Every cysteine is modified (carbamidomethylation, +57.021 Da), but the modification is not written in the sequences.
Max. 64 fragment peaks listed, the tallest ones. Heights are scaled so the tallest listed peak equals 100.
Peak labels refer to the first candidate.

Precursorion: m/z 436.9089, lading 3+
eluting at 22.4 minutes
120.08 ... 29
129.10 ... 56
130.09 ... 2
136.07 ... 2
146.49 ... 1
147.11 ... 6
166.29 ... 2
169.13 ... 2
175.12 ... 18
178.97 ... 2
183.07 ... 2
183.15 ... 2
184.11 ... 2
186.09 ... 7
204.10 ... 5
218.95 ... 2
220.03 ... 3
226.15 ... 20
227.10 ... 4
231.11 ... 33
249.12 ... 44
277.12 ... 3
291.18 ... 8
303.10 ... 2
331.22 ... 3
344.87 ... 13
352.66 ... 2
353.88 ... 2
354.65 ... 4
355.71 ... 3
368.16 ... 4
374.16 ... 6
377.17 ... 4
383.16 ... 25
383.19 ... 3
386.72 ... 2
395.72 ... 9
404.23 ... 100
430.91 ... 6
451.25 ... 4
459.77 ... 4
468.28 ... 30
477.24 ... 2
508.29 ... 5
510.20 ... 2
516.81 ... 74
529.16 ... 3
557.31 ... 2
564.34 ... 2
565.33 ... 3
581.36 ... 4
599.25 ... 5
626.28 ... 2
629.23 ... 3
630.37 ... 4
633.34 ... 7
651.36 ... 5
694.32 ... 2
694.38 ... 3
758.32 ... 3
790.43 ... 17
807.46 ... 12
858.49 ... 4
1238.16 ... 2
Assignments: 175.12 -> y_1, 331.22 -> y_2, 468.28 -> y_3, 581.36 -> y_4, 291.18 -> y_4++, 355.71 -> y_5++, 807.46 -> y_6, 404.23 -> y_6++, 516.81 -> y_8++, 344.87 -> y_8+++, 277.12 -> b_2, 451.25 -> y_3-NH3, 564.34 -> y_4-NH3, 790.43 -> y_6-NH3, 395.72 -> y_6-NH3++, 459.77 -> y_7-NH3++, 508.29 -> y_8-NH3++, 249.12 -> a_2, 430.91 -> prec-H2O+++, 226.15 -> internal PK, 227.10 -> internal PE, 477.24 -> internal PEIH, 565.33 -> internal PKPEI, 633.34 -> internal PEIHR, 120.08 -> immonium F
Rank 1: EFPKPEIHRR - 0.99
Modifications: none | Calculated monoisotopic mass: 1307.7099 Da | Precursor mass error: -3.8 ppm | Bond coverage: 7 of 9 | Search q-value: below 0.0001 | Neutral mass: 1307.705 Da

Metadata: Sample source (organism): Flavobacterium johnsoniae UW101. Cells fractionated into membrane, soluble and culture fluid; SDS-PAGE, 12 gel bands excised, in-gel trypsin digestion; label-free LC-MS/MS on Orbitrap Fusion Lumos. Sample conditions: strain: UW101; extract: SDS-PAGE gel bands, trypsin digest. The digesting enzyme was trypsin. The spectra were recorded on Orbitrap Fusion Lumos.